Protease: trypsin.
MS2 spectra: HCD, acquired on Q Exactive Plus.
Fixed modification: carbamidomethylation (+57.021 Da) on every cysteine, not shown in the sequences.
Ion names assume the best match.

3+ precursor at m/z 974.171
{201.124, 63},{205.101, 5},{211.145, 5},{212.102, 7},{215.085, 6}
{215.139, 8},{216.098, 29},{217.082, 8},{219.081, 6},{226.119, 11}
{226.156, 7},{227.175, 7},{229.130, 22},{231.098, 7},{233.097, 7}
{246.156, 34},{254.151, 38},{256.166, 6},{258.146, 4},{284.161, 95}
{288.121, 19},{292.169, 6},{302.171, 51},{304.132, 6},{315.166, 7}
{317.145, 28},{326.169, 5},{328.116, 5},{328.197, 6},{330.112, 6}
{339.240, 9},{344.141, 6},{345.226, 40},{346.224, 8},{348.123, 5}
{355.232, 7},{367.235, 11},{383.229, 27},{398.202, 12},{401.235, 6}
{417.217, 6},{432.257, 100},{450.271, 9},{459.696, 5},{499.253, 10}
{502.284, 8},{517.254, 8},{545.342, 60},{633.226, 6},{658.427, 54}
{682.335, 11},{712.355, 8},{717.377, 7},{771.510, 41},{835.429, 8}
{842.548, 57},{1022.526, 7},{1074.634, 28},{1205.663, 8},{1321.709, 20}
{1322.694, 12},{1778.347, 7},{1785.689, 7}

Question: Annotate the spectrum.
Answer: 246.156: y2+ +AR | 345.226: y3+ +V | 432.257: y4+ +S | 545.342: y5+ +L | 658.427: y6+ +I | 771.510: y7+ +L | 842.548: y8+ +A | 1074.634: y10+ +TM | 201.124: b2+ +SI | 302.171: b3+ +T | 401.235: b4+ +V | 502.284: b5+ +T | 717.377: b7+ +NT | 229.130: y2-NH3+ | 328.197: y3-NH3+ | 284.161: b3-H2O+ | 383.229: b4-H2O+ | 205.101: int MT-CO | 215.085: int MT-H2O | 215.139: int IT | 216.098: int TN | 217.082: int DT | 227.175: int LI | 231.098: int TE | 233.097: int MT | 254.151: int PGV | 258.146: int SVA | 288.121: int DTA | 304.132: int TMA | 315.166: int VTN | 317.145: int TNT | 330.112: int DMT-H2O | 348.123: int DMT | 367.235: int PGVL | 417.217: int TMAL

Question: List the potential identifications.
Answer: SITVTNTPGVLTEDTADMTMALILSVAR (99%)

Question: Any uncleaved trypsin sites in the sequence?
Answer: No site was missed.

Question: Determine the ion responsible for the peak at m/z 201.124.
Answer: Peak at m/z 201.124, assigned b2+: the first 2 residues (SI), charge 1+.

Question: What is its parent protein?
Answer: D-glycerate dehydrogenase (LMG27198_03100, A0A9W6GQQ7, Methylocystis echinoides), residues 94 to 121; it is shared, with other genes numbering 1.

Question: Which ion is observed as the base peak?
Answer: You are looking at y4+ at m/z 432.257, which corresponds to the last 4 residues (SVAR), charge 1+.